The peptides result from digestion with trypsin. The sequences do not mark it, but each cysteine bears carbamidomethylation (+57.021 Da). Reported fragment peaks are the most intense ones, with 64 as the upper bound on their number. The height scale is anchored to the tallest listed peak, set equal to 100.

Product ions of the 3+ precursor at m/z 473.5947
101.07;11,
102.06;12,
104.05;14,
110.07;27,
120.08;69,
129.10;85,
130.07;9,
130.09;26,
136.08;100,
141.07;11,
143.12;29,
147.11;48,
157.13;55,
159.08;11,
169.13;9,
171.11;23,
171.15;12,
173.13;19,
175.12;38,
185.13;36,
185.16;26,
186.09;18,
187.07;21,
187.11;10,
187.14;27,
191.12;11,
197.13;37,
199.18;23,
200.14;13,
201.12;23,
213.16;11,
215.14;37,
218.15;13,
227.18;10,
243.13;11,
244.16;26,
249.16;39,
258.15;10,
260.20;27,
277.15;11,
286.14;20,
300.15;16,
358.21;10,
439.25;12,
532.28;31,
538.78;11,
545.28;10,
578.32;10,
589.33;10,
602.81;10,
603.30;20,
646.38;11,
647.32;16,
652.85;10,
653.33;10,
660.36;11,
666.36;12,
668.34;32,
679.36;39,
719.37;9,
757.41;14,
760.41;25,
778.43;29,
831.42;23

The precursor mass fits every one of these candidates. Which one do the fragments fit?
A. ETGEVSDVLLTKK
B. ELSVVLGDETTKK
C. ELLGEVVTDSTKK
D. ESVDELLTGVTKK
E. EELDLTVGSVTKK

Candidate C: ELLGEVVTDSTKK. A count of matched b and y ions gives 1 for A, 2 for B, 7 for C, 1 for D and 1 for E.

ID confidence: 99%
Interpreted peaks:
102.06 a1
129.10 y1-H2O
130.09 y1-NH3
147.11 y1
215.14 a2
243.13 b2
439.25 y8^2
532.28 y10^2
578.32 y5
679.36 y6
778.43 y7